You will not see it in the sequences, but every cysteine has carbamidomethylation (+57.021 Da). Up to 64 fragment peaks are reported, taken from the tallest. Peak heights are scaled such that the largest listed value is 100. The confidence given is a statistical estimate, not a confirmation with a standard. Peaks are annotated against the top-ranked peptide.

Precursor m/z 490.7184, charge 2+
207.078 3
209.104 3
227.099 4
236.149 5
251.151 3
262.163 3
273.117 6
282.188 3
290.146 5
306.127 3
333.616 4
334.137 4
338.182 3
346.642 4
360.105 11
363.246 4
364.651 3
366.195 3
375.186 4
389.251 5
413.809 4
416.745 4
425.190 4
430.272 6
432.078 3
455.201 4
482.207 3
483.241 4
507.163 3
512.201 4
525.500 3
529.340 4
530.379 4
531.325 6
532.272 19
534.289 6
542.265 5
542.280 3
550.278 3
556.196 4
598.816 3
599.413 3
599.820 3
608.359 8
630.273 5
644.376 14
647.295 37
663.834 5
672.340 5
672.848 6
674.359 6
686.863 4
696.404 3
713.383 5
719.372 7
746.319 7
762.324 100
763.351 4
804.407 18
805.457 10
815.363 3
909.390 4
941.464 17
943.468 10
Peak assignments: 290.15 is y2 +DR; 532.27 is y4 +EL; 647.30 is y5 +D; 762.32 is y6 +D; 909.39 is y7 +F; 455.20 is y7++; 334.14 is b3 +AFD; 273.12 is y2-NH3; 630.27 is y5-NH3; 482.21 is precursor-NH3++; 360.11 is int. DDE
Best candidate: AFDDELDR, confident
Formula: C41H61N11O17; Calculated mass: 979.4247 Da; Precursor error: -2.5 ppm; Matched intensity: 42%; Bonds covered: 5 of 7; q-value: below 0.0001; Source protein: diguanylate cyclase (dgcB, A0A0H3CAN8); Location: 193-200; Organism: Caulobacter vibrioides; Stretches of unproven order: E5-L6, D7-R8
Probable second peptide in the scan: KFLAAHCDVGVVR, charge 3, m/z 491.26; its peaks: 389.25 is b3; 529.34 is y5; 531.33 is b5; 941.46 is y8

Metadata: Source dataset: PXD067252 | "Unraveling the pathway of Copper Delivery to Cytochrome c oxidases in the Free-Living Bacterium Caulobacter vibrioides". Taxonomy: Caulobacter vibrioides NA1000. Experimental condition: strain: NA1000; material: whole cells. Enzymatic digestion was performed using trypsin. The instrument in this experiment was timsTOF Pro.